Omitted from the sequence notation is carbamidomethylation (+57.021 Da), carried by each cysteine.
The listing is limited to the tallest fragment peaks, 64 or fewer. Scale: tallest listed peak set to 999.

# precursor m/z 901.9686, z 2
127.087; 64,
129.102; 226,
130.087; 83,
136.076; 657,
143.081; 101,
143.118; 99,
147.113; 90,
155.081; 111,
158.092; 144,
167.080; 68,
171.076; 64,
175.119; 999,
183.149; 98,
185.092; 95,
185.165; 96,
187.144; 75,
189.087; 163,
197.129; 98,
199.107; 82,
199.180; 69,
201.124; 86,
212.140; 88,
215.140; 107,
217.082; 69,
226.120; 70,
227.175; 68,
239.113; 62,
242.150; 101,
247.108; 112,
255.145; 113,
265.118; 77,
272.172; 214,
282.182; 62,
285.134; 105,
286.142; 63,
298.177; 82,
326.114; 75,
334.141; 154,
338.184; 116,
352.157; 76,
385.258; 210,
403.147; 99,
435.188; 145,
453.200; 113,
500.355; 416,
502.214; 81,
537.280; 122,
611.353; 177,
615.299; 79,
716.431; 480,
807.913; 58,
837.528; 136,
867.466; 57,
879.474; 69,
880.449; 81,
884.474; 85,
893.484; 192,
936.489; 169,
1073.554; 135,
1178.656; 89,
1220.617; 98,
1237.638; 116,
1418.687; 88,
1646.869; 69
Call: STYTIFHGERPELPR
Certainty: very strong
Other possibilities: none
Molecular formula: C81H123N23O24 | Precursor error: +6.4 ppm | Explained intensity: 53% | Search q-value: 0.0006 | Source protein: Uncharacterized protein (CHLRE_11g467582v5, A0A2K3D7C7) | Order not shown by the fragments: S1-T2, F6-R10, P11-E12
Annotation: Y immonium (136.08) | y1-NH3 (158.09) | b2-H2O (171.08) | y1 (175.12) | internal TI-CO (187.14) | b2 (189.09) | internal TI-H2O (197.13) | internal TI (215.14) | internal TY-H2O (247.11) | y2-NH3 (255.15) | internal TY (265.12) | y2 (272.17) | internal FH (285.13) | b3-H2O (334.14) | b3 (352.16) | y3 (385.26) | b4-H2O (435.19) | b4 (453.20) | y9-NH3²⁺ (537.28) | y5 (611.35) | y13²⁺ (807.91) | y7-NH3 (879.47) | y8-NH3 (936.49) | y9-NH3 (1073.55) | y10-NH3 (1220.62) | y10 (1237.64) | b12 (1418.69)

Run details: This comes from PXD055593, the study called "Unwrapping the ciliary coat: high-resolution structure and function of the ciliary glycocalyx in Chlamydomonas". The analysed material came from Chlamydomonas reinhardtii. Experimental condition: strain: M32; genotype: wild type; material: isolated cilia. The sample was digested using trypsin. The spectra come from Q Exactive HF, and fragmentation was by HCD.